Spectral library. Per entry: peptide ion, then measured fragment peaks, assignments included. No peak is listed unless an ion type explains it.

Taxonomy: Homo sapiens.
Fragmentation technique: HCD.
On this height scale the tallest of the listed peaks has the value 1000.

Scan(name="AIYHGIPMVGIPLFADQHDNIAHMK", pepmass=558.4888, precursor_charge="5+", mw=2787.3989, mz=np.array([110.072,120.081,129.102,130.086,136.076,147.113,157.134,183.150,211.144,278.154,376.707,415.213,483.237,498.275,520.273,538.753,542.276,544.278,546.269,547.266,604.776,627.360,640.294,655.359,713.375,713.830,770.366,818.897,828.398,883.447,1039.541]), intensity=np.array([424,657,260,151,246,262,271,585,342,244,167,171,129,150,154,211,186,159,673,188,172,154,475,606,125,1000,337,454,159,289,438]), ion=["imm H","imm F","y1-H2O","y1-NH3","imm Y","y1","a2","internal IP-CO","internal IP","y2","b7 2+","y3","y8 2+","internal PMVGI","b10 2+","y9-NH3 2+","b5","y24 5+","y14 3+","y9 2+","y10 2+","a6","y11 2+","b6","y6","y12 2+","y13 2+","y14 2+","y7","b8","b10"])
Confidence: high, 99%

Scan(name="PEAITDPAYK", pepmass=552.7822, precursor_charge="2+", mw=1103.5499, mz=np.array([102.056,129.103,130.086,136.076,147.113,157.134,169.098,185.129,197.129,199.108,215.139,227.103,298.140,310.176,332.162,383.230,411.225,478.267,627.302,694.341,807.424,878.461,1007.505]), intensity=np.array([175,216,134,267,266,85,82,59,68,533,121,527,482,213,92,112,100,1000,156,239,167,508,244]), ion=["imm E","y1-H2O","y1-NH3","imm Y","y1","internal AI-CO","internal PA","internal AI","internal IT-H2O","a2","internal IT","b2","b3","y2","internal PAY","a4","b4","y4","b6","y6","y7","y8","y9"])
Confidence: high, 99%

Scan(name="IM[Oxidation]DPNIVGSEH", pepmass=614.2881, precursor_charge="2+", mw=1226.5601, mz=np.array([86.097,110.072,156.077,197.129,212.103,261.127,263.070,285.120,312.155,325.187,327.130,372.150,376.153,426.715,429.173,440.213,528.241,582.287,587.248,641.325,700.335,755.369,834.414,835.400,852.420,967.446]), intensity=np.array([1000,195,409,177,112,293,297,65,138,120,73,87,333,129,524,99,446,109,82,145,65,106,70,59,902,434]), ion=["imm L/I","imm H","y1","b2-CH4SO","internal PN","b2","internal M[Oxidation]D","y2","b3-CH4SO","internal PNI","internal DPN","y3","b3","y8 2+","y4","internal DPNI","y5","precursor-CH4SO 2+","b5","y6","b6","y7","y8-H2O","y8-NH3","y8","y9"])
Confidence: high, 99%